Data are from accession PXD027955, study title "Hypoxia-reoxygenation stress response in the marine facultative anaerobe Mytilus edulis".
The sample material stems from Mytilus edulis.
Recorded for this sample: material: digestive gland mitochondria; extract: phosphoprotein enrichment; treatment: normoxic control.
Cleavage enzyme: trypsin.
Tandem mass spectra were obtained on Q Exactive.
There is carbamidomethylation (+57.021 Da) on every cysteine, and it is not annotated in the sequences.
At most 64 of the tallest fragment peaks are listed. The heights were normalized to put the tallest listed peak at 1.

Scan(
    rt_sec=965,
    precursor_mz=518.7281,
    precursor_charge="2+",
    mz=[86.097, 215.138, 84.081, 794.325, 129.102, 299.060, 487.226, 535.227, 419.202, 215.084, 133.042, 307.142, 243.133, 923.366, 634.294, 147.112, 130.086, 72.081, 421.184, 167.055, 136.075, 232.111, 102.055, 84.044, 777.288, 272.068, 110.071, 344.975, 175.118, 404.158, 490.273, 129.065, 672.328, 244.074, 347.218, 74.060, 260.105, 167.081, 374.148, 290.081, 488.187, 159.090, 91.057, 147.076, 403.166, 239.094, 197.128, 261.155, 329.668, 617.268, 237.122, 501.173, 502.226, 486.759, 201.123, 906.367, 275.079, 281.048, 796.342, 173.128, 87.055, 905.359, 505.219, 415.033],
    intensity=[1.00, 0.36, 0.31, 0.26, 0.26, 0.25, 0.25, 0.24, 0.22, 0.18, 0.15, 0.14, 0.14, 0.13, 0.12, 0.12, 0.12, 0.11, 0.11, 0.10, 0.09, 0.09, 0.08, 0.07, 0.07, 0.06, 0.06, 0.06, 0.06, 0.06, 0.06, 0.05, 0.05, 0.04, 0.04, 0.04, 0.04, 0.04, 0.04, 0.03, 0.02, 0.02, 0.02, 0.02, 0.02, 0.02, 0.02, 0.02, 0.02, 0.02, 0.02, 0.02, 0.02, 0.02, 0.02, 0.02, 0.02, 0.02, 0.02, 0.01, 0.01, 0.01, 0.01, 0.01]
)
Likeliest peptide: IECVNNCK
Estimated probability: 99%
Could also be: nothing close
Molecular formula: C40H69N13O15S2
Calculated mass: 1035.4478 Da
Error: -5.9 ppm
Share of listed intensity explained: 68%
Bond coverage: 7 of 7
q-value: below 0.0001
Protein: PRKCSH (MEDL_39726, A0A8S3T7Z8)
Location: 99-106
Taxon: Mytilus edulis
Neutral mass: 1035.442 Da
Order not shown by the fragments: none
Interpreted peaks: Imm-V (72.081), Imm-E-18 (84.044), Imm-K-17 (84.081), Imm-L/I (86.097), Imm-N (87.055), Imm-E (102.055), y1-18 (129.102), y1-17 (130.086), Imm-C(cam) (133.042), y1 (147.112), a2 (215.138), internal CV-28 (232.111), b2 (243.133), internal CV (260.105), internal EC-18 (272.068), internal NC (275.079), internal EC (290.081), y2 (307.142), internal CVN (374.148), b3 (403.166), y3-17 (404.158), y3 (421.184), internal CVNN (488.187), b4 (502.226), y4 (535.227), y5-17 (617.268), y5 (634.294), y6 (794.325), y7-18 (905.359), y7 (923.366)